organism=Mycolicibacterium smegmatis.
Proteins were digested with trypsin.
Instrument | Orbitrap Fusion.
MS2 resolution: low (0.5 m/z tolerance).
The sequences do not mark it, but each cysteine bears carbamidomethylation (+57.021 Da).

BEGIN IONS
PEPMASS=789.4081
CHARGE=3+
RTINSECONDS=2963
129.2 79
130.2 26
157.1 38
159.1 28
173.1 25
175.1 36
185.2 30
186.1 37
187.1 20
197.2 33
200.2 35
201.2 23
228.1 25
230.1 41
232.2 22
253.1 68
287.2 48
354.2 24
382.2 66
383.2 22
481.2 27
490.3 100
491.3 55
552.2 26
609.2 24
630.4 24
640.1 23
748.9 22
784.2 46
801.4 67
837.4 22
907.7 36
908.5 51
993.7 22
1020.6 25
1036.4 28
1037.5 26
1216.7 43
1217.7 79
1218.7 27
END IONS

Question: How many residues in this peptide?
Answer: 24 amino acid residues.

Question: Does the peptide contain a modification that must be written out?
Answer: The answer is no.

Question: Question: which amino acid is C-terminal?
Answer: Arginine, written R.

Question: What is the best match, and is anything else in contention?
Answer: DHEVAGVGVTGKPVIAGSSDPAFR 0.99

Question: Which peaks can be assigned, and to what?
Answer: 175.1: y1; 197.2: y3^2; 490.3: y4; 1020.6: y10; 1216.7: y12; 801.4: y16^2; 253.1: b2; 382.2: b3; 481.2: b4; 552.2: b5; 609.2: b6; 157.1: y1-18; 354.2: a3

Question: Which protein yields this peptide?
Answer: OsmC-like protein (MSMEG_0552, A0QPX5), residues 35 to 58.